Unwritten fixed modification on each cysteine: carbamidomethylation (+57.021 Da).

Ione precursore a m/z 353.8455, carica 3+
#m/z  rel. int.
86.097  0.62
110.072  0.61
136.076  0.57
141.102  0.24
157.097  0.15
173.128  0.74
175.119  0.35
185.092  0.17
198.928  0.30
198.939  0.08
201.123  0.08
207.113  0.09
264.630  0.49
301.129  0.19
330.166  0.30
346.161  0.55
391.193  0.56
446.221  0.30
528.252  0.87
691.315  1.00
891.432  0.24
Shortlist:
1. APSIYHSER	0.99
Mass error: +0.2 ppm
Share of listed intensity explained: 94%
Precursor neutral mass: 1058.515 Da
Assignments: 86.097 [immonium L/I], 110.072 [immonium H], 136.076 [immonium Y], 141.102 [a2], 157.097 [int PS-CO], 173.128 [int SI-CO], 175.119 [y1], 185.092 [int PS], 201.123 [int SI], 264.630 [y4^2], 301.129 [int YH], 330.166 [y8^3], 346.161 [y5^2], 391.193 [y3], 446.221 [y7^2], 528.252 [y4], 691.315 [y5], 891.432 [y7]

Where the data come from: Proteins were subjected to digestion with trypsin.